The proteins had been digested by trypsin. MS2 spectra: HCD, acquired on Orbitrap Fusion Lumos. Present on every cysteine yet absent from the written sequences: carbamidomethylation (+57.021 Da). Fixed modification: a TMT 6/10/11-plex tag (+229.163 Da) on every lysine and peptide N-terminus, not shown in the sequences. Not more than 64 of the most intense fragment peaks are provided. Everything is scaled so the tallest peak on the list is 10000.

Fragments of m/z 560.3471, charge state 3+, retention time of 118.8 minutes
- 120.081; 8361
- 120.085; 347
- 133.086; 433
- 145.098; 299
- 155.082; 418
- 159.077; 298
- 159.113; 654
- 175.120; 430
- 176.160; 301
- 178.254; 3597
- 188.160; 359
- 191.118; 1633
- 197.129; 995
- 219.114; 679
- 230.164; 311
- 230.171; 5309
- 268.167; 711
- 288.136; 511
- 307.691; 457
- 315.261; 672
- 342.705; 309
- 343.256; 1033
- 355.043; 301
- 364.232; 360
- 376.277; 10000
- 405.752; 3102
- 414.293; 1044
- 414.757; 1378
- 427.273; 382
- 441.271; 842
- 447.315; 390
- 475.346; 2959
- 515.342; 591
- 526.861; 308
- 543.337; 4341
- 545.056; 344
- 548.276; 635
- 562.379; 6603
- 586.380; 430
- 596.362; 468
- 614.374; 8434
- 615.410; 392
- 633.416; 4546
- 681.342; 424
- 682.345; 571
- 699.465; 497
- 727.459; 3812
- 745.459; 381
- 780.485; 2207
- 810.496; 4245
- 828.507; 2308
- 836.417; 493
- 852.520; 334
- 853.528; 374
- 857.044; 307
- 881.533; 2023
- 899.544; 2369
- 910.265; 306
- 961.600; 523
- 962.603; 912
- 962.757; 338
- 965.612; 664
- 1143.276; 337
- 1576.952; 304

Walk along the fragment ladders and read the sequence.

From precursor m/z 560.3471 and charge 3+, the neutral mass comes to 1678.019 Da.

y series, read from the C-terminus, beginning at water plus a proton (19.018):
y1 376.277: +357.259 = K(+229.16)
y2 475.346: +99.069 = V
y3 562.379: +87.033 = S
y4 633.416: +71.037 = A
y5 780.485: +147.069 = F
MH+ exceeds the last y ion by 898.54, corresponding to an unresolved gap

b ions: N-terminus first, starting mass one proton (1.007):
b1 343.256: +342.249 = L/I with the terminal +229.16
b2 414.293: +71.037 = A
b3 543.337: +129.044 = E
b4 614.374: +71.037 = A
b5 727.459: +113.085 = L/I
b6 828.507: +101.048 = T
b7 899.544: +71.037 = A

Matched to IAEALTAFASVK, 1678.007 Da calc. Telling L from I takes more than these masses.

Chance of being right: 99%
Fragment assignments:
m/z 120.081: imm F
m/z 159.077: internal AS
m/z 191.118: internal AF-CO
m/z 219.114: internal AF
m/z 230.171: cleaved tag
m/z 315.261: a1+
m/z 343.256: b1+
m/z 376.277: y1+
m/z 414.293: b2+
m/z 475.346: y2+
m/z 515.342: a3+
m/z 543.337: b3+
m/z 562.379: y3+
m/z 586.380: a4+
m/z 596.362: b4-H2O+
m/z 614.374: b4+
m/z 615.410: y4-H2O+
m/z 633.416: y4+
m/z 699.465: a5+
m/z 727.459: b5+
m/z 780.485: y5+
m/z 810.496: b6-H2O+
m/z 828.507: b6+
m/z 881.533: b7-H2O+
m/z 899.544: b7+